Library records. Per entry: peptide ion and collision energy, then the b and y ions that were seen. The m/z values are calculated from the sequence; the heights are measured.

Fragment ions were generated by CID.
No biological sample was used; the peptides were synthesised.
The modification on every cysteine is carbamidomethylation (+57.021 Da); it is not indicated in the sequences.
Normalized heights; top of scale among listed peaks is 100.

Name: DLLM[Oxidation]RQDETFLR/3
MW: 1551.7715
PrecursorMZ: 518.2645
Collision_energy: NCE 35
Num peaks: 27
175.119 2 y1
229.118 18 b2
288.203 4 y2
323.173 2 b5^2+
333.184 1 y5^2+
342.202 8 b3
387.202 6 b6^2+
390.698 2 y6^2+
435.271 12 y3
444.716 22 b7^2+
454.727 4 y7^2+
489.238 12 b4
509.237 42 b8^2+
532.778 18 y8^2+
536.319 24 y4
559.761 7 b9^2+
606.296 59 y9^2+
633.295 4 b10^2+
645.339 4 b5
662.838 100 y10^2+
665.362 13 y5
689.837 2 b11^2+
719.380 9 y11^2+
773.397 2 b6
780.389 7 y6
888.424 2 b7
908.447 1 y7

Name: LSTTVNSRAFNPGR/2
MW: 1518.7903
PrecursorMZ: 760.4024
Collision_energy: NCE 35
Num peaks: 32
232.140 2 y2
302.171 2 b3
329.193 43 y3
403.219 2 b4
409.225 5 y7^2+
430.235 8 b8^2+
443.236 20 y4
452.741 10 y8^2+
465.754 3 b9^2+
502.287 7 b5
509.762 5 y9^2+
539.288 4 b10^2+
559.297 12 y10^2+
590.305 28 y5
596.309 7 b11^2+
609.821 13 y11^2+
616.330 2 b6
644.836 1 b12^2+
660.344 24 y12^2+
661.342 57 y6
673.347 8 b13^2+
703.362 10 b7
817.443 5 y7
859.463 25 b8
904.475 6 y8
930.500 9 b9
1018.518 3 y9
1077.569 27 b10
1117.586 1 y10
1191.612 100 b11
1288.664 2 b12
1345.686 39 b13

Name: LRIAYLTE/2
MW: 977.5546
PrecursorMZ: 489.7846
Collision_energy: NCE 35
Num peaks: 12
148.060 23 y1
249.108 66 y2
270.192 6 b2
362.192 23 y3
383.277 4 b3
416.258 43 b7^2+
454.314 28 b4
525.255 19 y4
617.377 38 b5
709.377 11 y6
730.461 100 b6
831.509 85 b7

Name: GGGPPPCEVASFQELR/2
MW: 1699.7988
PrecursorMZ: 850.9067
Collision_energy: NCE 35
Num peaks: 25
269.124 2 b4
288.203 4 y2
366.177 3 b5
417.246 3 y3
545.304 7 y4
623.261 2 b7
668.322 4 y11^2+
692.373 9 y5
716.848 30 y12^2+
752.303 6 b8
765.375 100 y13^2+
779.405 21 y6
793.885 40 y14^2+
822.396 2 y15^2+
922.409 9 b10
949.510 15 y8
1009.441 3 b11
1078.553 6 y9
1156.509 3 b12
1238.583 2 y10
1284.568 2 b13
1335.636 17 y11
1413.610 2 b14
1432.689 17 y12
1526.694 3 b15

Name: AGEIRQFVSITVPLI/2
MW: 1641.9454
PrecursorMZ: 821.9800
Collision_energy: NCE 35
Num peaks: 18
342.239 41 y3
441.307 4 y4
527.294 2 b5
542.355 5 y5
601.830 4 b11^2+
651.364 3 b12^2+
655.439 2 y6
693.429 2 y12^2+
699.891 3 b13^2+
742.471 4 y7
756.433 6 b14^2+
786.461 2 y14^2+
802.421 2 b7
901.489 11 b8
988.608 2 y9
1101.605 13 b10
1202.653 7 b11
1301.721 100 b12

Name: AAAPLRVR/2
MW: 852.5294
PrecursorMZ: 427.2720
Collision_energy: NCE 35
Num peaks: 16
143.081 18 b2
175.119 42 y1
214.119 11 b3
272.190 6 y4^2+
274.187 18 y2
290.682 19 b6^2+
311.171 4 b4
320.716 100 y5^2+
340.216 1 b7^2+
356.235 60 y6^2+
391.753 27 y7^2+
543.373 6 y4
580.357 27 b6
640.425 33 y5
679.425 28 b7
711.462 6 y6

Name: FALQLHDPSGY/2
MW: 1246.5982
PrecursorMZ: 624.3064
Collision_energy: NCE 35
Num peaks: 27
182.081 12 y1
219.113 31 b2
239.103 27 y2
326.135 8 y3
332.197 21 b3
355.703 1 b6^2+
413.216 5 b7^2+
423.187 73 y4
458.712 4 y8^2+
460.255 19 b4
461.743 2 b8^2+
505.259 19 b9^2+
515.254 100 y9^2+
533.769 68 b10^2+
538.214 41 y5
550.772 6 y10^2+
573.340 19 b5
675.273 53 y6
710.398 40 b6
788.357 66 y7
825.425 90 b7
916.416 49 y8
922.478 12 b8
1009.510 54 b9
1029.500 53 y9
1066.532 46 b10
1100.537 6 y10